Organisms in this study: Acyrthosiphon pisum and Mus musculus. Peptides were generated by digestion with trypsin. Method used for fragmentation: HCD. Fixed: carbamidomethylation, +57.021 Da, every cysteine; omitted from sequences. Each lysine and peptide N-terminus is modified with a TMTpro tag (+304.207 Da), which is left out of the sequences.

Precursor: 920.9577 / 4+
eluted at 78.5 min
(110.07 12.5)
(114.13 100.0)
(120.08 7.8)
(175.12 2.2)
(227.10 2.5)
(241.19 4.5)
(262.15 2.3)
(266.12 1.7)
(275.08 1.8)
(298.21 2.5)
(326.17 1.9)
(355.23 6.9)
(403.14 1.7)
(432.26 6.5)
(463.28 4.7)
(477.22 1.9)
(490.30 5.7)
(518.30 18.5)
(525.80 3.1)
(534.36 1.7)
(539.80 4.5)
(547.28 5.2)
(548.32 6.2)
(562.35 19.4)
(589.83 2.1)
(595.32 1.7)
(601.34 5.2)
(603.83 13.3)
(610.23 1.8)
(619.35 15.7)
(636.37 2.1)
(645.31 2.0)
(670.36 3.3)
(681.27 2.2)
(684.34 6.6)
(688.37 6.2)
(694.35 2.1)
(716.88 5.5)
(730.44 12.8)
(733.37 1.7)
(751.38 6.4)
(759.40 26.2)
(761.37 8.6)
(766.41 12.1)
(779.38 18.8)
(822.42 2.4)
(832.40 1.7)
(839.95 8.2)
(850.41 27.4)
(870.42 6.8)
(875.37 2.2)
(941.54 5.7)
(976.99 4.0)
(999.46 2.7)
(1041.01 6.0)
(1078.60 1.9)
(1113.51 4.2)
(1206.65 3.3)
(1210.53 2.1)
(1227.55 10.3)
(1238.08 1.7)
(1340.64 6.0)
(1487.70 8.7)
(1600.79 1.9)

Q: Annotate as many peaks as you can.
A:
mz,ion
110.07,Imm-H
120.08,Imm-F
175.12,y(1)
262.15,y(2)
326.17,int(PEV)
403.14,int(CNQ)
432.26,y(4)
463.28,b(2)
477.22,int(PNHQ)
534.36,a(3)
539.80,b(8)++
547.28,y(5)
562.35,b(3)
595.32,b(9)-NH3++
603.83,b(9)++
645.31,int(PAPNHQ)
684.34,y(6)
716.88,b(11)++
730.44,b(5)
766.41,b(12)++
839.95,b(13)++
870.42,y(7)
941.54,b(7)
976.99,b(15)++
999.46,y(8)
1041.01,b(16)++
1078.60,b(8)
1113.51,y(9)
1206.65,b(9)
1210.53,y(10)-NH3
1227.55,y(10)
1238.08,y(20)++
1340.64,y(11)
1487.70,y(12)
1600.79,y(13)

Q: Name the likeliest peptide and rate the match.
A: SAVPAPNHQPEVFCNQIFINNEWHDAVSR
Posterior probability: 99%

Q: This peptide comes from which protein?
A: Aldehyde dehydrogenase, mitochondrial (Aldh2, P47738, Mus musculus), residues 25 to 53.

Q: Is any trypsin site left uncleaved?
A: No missed sites.